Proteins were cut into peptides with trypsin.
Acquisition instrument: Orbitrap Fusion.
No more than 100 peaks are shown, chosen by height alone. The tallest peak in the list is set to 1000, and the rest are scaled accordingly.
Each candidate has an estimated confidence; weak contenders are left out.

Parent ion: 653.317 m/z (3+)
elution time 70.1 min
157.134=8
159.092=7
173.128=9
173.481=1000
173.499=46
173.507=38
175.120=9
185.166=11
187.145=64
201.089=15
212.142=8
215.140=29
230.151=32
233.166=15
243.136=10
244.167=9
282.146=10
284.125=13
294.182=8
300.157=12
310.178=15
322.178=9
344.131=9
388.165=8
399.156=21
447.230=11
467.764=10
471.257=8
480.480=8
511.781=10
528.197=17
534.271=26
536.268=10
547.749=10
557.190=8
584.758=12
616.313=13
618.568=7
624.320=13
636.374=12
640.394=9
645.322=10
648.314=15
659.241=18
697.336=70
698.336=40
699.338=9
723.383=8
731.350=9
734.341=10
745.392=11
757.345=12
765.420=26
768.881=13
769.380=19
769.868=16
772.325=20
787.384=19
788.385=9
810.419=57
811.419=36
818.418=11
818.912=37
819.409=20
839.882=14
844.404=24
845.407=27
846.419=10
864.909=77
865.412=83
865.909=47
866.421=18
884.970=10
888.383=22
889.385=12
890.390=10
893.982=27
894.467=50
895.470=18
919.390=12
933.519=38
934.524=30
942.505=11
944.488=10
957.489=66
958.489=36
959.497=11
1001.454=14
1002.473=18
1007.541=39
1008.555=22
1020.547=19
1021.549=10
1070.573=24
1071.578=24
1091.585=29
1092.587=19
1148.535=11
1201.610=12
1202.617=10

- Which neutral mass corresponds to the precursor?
  1956.929 Da, calculated as (m/z − 1.00728) × 3.

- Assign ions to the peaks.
  310.178 -> y(2) +YK, 534.271 -> y(4) +SH, 697.336 -> y(5) +Y, 810.419 -> y(6) +I, 957.489 -> y(7) +F, 1070.573 -> y(8) +L, 1201.610 -> y(9) +M, 864.909 -> y(14)²⁺, 230.151 -> b(2) +TK, 757.345 -> b(7), 888.383 -> b(8) +M, 1148.535 -> b(10) +LF, 212.142 -> b(2)-H2O, 698.336 -> y(5) 13C, 699.338 -> y(5) 13C2, 811.419 -> y(6) 13C, 865.412 -> y(14)²⁺ 13C, 865.909 -> y(14)²⁺ 13C2, 889.385 -> b(8) 13C, 890.390 -> b(8) 13C2, 958.489 -> y(7) 13C, 959.497 -> y(7) 13C2, 1071.578 -> y(8) 13C, 1202.617 -> y(9) 13C

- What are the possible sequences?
  TKPADDEMLFIYSHYK 0.99

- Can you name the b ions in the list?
  b2, b7, b8 and b10.

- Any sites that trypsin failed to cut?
  Missed sites: 0.